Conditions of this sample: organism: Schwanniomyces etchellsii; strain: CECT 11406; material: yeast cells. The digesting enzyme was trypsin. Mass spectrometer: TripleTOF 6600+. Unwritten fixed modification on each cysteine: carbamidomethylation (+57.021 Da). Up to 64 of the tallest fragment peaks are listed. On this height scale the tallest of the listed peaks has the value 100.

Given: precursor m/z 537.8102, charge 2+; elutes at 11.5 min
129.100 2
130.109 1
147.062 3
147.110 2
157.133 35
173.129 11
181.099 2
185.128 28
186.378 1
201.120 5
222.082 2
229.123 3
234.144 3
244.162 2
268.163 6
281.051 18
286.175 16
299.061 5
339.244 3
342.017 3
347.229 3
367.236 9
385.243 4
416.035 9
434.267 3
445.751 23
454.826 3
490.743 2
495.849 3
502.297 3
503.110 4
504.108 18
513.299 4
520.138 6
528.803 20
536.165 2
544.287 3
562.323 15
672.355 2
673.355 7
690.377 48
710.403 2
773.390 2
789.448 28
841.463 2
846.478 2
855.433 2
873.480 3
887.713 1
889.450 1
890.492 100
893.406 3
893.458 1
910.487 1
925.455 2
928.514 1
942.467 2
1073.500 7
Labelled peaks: 234.144 is y2 +SK; 347.229 is y3 +L; 434.267 is y4 +S; 562.323 is y5 +Q; 690.377 is y6 +Q; 789.448 is y7 +V; 890.492 is y8 +T; 445.751 is y8^2; 502.297 is y9^2 +I; 185.128 is b2 +AI; 286.175 is b3 +T; 385.243 is b4 +V; 513.299 is b5 +Q; 841.463 is b8 +QSL; 928.514 is b9 +S; 673.355 is y6-NH3; 873.480 is y8-NH3; 268.163 is b3-H2O; 367.236 is b4-H2O; 910.487 is b9-H2O; 157.133 is a2; 528.803 is precursor-H2O^2
Peptide: AITVQQSLSK (99%)
Mods: none | Molecular formula: C46H83N13O16 | Calculated mass: 1073.6081 Da | Cleavages seen: 9 of 9 | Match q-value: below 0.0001